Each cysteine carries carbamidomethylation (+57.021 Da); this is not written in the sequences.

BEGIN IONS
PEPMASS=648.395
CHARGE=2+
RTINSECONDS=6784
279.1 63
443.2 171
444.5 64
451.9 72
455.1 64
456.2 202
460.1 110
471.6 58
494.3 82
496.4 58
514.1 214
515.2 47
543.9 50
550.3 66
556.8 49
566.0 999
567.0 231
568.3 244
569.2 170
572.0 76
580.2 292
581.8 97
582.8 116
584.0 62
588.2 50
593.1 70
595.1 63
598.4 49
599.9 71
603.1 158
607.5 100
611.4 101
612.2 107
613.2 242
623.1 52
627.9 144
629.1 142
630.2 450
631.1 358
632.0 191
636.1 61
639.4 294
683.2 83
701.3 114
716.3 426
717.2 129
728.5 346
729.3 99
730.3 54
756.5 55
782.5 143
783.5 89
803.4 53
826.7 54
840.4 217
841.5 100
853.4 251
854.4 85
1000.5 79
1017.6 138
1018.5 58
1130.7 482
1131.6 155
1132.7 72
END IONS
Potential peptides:
1) DILLLDVAPLTL: likely, 70%
Ions assigned: 443.2 -> y4; 455.1 -> b4; 496.4 -> y5-18; 514.1 -> y5; 515.2 -> y5 13C; 550.3 -> b5-18; 568.3 -> b5; 613.2 -> y6; 639.4 -> prec-18^2+; 683.2 -> b6; 728.5 -> y7; 729.3 -> y7 13C; 782.5 -> b7; 783.5 -> b7 13C; 853.4 -> b8; 854.4 -> b8 13C

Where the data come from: Digested with trypsin. Dissociation method: CID. Fragments were measured at unit resolution, so match them within 0.5 m/z.